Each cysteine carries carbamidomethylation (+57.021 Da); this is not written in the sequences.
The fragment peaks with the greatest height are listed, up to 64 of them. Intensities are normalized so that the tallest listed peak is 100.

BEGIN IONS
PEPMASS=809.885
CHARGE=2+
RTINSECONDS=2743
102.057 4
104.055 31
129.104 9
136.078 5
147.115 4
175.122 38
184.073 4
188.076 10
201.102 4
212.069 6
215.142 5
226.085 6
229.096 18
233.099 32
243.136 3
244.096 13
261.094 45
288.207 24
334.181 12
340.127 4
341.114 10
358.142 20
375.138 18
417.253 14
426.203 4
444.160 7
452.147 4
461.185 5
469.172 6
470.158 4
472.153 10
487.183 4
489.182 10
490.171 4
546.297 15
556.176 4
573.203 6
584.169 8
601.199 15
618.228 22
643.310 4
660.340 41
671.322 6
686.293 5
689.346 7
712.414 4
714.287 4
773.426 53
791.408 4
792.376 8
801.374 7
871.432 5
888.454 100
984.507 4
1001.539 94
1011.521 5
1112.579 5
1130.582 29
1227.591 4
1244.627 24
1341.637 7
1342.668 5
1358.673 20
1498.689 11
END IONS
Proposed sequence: MENNELDLNEEIR, probability 0.99
Formula: C65H107N19O27S
Calculated mass: 1617.7305 Da
Share of listed intensity explained: 83%
Bond coverage: 11 of 12
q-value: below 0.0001
Precursor neutral mass: 1617.755 Da
Assignments: 102.057 = immonium E, 104.055 = immonium M, 175.122 = y1, 201.102 = int NN-CO, 215.142 = int EL-CO, 226.085 = int EN-H2O, 229.096 = int NN, 233.099 = a2, 243.136 = int EL, 244.096 = int EN, 261.094 = b2, 288.207 = y2, 340.127 = int ENN-H2O, 358.142 = int ENN, 375.138 = b3, 417.253 = y3, 461.185 = a4, 472.153 = b4-NH3, 487.183 = int ENNE, 489.182 = b4, 546.297 = y4, 601.199 = b5-NH3, 618.228 = b5, 643.310 = y5-NH3, 660.340 = y5, 671.322 = y11-NH3++, 714.287 = b6-NH3, 773.426 = y6, 801.374 = precursor-NH3++, 871.432 = y7-NH3, 888.454 = y7, 984.507 = y8-NH3, 1001.539 = y8, 1112.579 = y9-H2O, 1130.582 = y9, 1244.627 = y10, 1341.637 = y11-NH3, 1358.673 = y11

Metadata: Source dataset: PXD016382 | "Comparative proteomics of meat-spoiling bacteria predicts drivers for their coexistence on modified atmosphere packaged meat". The sample: material: bacterial cells; medium: meat simulation medium; time: exponential growth phase. Digestion: trypsin. Fragment spectra were generated by HCD and measured on Q Exactive HF-X.